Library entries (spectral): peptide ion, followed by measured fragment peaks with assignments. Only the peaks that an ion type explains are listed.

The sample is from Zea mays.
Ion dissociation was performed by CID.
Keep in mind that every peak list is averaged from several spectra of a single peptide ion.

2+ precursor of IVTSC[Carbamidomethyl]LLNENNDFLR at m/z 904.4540
383.223	20	b4-H2O
435.267	10	y3
550.288	21	y4
561.261	49	b5
646.357	16	a6
656.341	18	b6-H2O
664.333	17	y5
674.349	77	b6
747.843	20	y12^2
778.376	33	y6
787.433	45	b7
789.862	11	y13-NH3^2
790.360	15	y13-NH3^2 iso1
798.366	54	y13^2
839.386	13	y14-NH3^2
847.902	23	y14^2
895.438	30	precursor-H2O^2
895.933	70	precursor-NH3^2
901.457	12	b8
1021.461	100	y8
1030.503	14	b9
1117.511	10	y9-NH3
1134.543	56	y9
1247.613	10	y10
1407.646	11	y11
Match probability: 99%

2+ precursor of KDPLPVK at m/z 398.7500
226.114	11	b2-H2O
227.099	9	b2-NH3
244.125	15	b2
246.175	12	y2
308.191	11	PLP internal
326.164	8	DPL internal
341.176	14	b3
343.227	100	y3
390.228	9	precursor-NH3^2
407.258	8	PLPV internal
423.218	10	DPLP internal
426.265	12	a4
437.230	22	b4-NH3
454.258	61	b4
456.313	24	y4
523.312	12	a5
534.284	7	b5-NH3
551.308	15	b5
553.362	91	y5
622.382	10	a6
633.351	7	b6-NH3
650.374	13	b6
668.387	44	y6
Match probability: 99%

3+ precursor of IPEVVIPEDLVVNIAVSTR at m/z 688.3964
342.121	15	PED internal
363.193	16	y3
462.262	35	y4
533.295	83	y5
646.377	35	y6
651.400	53	b6
760.421	100	y7
842.464	10	y8-NH3
859.487	77	y8
958.555	17	y9
992.516	56	b9
1105.599	29	b10
1204.668	10	b11
Match probability: 99%

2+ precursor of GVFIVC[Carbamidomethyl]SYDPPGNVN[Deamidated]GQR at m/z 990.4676
304.161	10	b3
360.195	6	y3
389.254	5	a4
417.242	23	b4
475.218	15	y4
488.315	6	a5
516.310	25	b5
526.152	4	C[Carbamidomethyl]SYD internal
574.288	9	y5
648.347	5	a6
676.339	20	b6
688.328	5	y6
732.798	3	y13^2
735.378	3	a7
745.349	6	y7
763.370	14	b7
782.332	5	y14^2
838.871	3	y15^2
839.373	4	y15^2 iso1
842.402	17	y8
898.437	3	a8
908.421	8	b8-H2O
912.412	6	y16^2
922.432	3	y9-NH3
926.430	11	b8
939.450	100	y9
981.451	5	precursor-H2O^2
981.945	7	precursor-NH3^2
1023.450	6	b9-H2O
1041.457	43	b9
1054.476	23	y10
1138.506	2	b10
1217.538	7	y11
1304.569	6	y12
1464.605	9	y13
Match probability: 99%

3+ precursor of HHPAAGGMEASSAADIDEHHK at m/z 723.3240
275.122	42	b2
389.691	20	y6^2
444.685	45	b9^2
480.198	23	b10^2
514.716	22	b11-H2O^2
558.235	15	b12-H2O^2
593.763	18	b13-H2O^2
628.289	55	b7
640.787	20	y12^2
695.796	36	b15^2
717.653	26	precursor-NH3^3
759.321	40	b8
827.863	24	y16^2
874.370	15	b18^2
893.399	25	y7
938.910	31	y19-NH3^2
947.412	100	y19^2
959.402	33	b10
964.432	42	y8
1015.927	14	y20^2
1035.477	27	y9
1409.628	21	y13
Match probability: 99%